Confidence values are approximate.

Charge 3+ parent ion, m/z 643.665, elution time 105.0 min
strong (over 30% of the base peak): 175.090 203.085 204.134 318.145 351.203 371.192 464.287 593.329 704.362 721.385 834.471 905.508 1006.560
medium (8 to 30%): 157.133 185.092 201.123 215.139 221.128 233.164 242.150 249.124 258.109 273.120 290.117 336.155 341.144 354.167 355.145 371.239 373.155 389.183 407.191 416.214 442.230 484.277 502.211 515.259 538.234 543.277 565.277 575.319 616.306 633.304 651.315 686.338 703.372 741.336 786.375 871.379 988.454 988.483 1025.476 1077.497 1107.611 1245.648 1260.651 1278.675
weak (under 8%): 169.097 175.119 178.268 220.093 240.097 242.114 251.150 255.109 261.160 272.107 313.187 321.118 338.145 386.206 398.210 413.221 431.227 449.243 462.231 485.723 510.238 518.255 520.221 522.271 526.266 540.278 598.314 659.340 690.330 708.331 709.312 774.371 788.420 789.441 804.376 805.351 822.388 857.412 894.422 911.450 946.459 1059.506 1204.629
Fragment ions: -
Peptide call: no reliable match
Measured neutral mass: 1927.973 Da

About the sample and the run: The sample: organism: Cuerna striata; material: spermatostyles (pooled from several males); extract: SDS-PAGE gel slice, in-gel tryptic digest; fraction: gel slice 3. Cleaved with trypsin. These spectra were measured on Orbitrap Fusion Lumos.